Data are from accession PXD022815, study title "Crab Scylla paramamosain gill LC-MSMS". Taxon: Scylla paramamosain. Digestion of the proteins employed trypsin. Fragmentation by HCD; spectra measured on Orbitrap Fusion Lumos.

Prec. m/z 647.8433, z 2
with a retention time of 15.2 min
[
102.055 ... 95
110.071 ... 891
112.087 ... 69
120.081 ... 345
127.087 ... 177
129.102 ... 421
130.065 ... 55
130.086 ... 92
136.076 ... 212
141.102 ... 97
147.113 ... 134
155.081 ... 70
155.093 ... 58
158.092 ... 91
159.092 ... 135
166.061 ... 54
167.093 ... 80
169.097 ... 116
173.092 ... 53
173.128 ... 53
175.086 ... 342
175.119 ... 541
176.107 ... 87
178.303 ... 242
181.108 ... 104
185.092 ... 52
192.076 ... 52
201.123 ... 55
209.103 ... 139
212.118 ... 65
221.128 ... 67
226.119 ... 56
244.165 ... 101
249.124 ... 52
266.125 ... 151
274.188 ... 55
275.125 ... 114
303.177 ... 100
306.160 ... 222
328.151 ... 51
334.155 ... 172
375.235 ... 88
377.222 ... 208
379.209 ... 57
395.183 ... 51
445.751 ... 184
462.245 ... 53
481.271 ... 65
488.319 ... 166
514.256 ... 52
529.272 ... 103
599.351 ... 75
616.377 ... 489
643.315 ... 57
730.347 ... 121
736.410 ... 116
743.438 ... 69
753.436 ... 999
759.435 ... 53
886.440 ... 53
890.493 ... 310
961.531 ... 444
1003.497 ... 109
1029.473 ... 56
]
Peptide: FWAHHQLTVR
Confidence: 0.99
Modifications: none | Explained intensity: 64% | Observed mass: 1293.672 Da | Specificity: one end was not made by the enzyme | Order not fixed by the main ion series: F1-W2
Peak identities:
175.119	y1
274.188	y2
375.235	y3
488.319	y4
616.377	y5
753.436	y6
377.222	y6^2
890.493	y7
445.751	y7^2
961.531	y8
481.271	y8^2
334.155	b2
158.092	y1-NH3
599.351	y5-NH3
736.410	y6-NH3
395.183	b6-H2O^2
1003.497	b8-H2O
306.160	a2
173.128	internal TV-CO
181.108	internal AH-CO
201.123	internal TV
209.103	internal AH
266.125	internal HQ
275.125	internal HH
379.209	internal HQL
110.071	imm(H)
112.087	imm(R-NH3)
120.081	imm(F)
159.092	imm(W)